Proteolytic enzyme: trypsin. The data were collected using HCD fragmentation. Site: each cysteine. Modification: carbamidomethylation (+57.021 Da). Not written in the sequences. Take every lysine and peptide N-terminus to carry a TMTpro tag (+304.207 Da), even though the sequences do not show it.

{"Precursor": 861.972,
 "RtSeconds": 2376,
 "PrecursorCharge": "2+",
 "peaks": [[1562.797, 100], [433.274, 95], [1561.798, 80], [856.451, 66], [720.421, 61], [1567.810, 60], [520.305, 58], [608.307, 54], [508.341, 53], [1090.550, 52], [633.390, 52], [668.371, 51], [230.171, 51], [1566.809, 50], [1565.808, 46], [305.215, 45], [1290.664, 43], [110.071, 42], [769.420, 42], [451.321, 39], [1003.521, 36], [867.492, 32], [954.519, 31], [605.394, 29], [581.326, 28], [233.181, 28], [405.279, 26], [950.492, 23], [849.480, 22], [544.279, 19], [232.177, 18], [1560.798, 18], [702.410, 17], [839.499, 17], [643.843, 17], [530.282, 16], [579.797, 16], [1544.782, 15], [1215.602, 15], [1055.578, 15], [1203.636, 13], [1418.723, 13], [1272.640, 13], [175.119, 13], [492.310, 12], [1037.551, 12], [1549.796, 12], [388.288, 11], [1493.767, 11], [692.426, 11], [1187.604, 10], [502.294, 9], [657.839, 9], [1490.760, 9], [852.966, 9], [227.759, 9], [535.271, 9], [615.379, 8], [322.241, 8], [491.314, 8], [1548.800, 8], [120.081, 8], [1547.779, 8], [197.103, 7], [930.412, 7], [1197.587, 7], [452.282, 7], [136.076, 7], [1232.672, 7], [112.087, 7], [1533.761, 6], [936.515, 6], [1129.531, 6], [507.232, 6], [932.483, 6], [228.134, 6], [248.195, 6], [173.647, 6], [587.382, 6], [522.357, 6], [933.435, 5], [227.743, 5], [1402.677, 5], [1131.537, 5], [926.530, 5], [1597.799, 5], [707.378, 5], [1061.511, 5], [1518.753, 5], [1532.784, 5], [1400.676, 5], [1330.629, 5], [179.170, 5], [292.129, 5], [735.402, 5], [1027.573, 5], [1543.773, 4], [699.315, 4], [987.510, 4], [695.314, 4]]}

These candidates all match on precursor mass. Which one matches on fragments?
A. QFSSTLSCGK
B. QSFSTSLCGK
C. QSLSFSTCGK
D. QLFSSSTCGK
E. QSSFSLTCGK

C, sequence QSLSFSTCGK. Totals of matched b and y ions: 8 for A, 10 for B, 17 for C, 12 for D and 12 for E.

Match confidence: confident, 99%
Peak annotations: 120.081 is imm F, 305.215 is tag ion, 405.279 is a1, 433.274 is b1, 451.321 is y1, 491.314 is y2-NH3, 492.310 is a2, 502.294 is b2-H2O, 508.341 is y2, 520.305 is b2, 605.394 is a3, 615.379 is b3-H2O, 633.390 is b3, 668.371 is y3, 692.426 is a4, 702.410 is b4-H2O, 720.421 is b4, 769.420 is y4, 839.499 is a5, 849.480 is b5-H2O, 852.966 is parent-H2O++, 856.451 is y5, 867.492 is b5, 926.530 is a6, 936.515 is b6-H2O, 954.519 is b6, 1003.521 is y6, 1027.573 is a7, 1037.551 is b7-H2O, 1055.578 is b7, 1090.550 is y7, 1187.604 is a8, 1197.587 is b8-H2O, 1203.636 is y8, 1215.602 is b8, 1290.664 is y9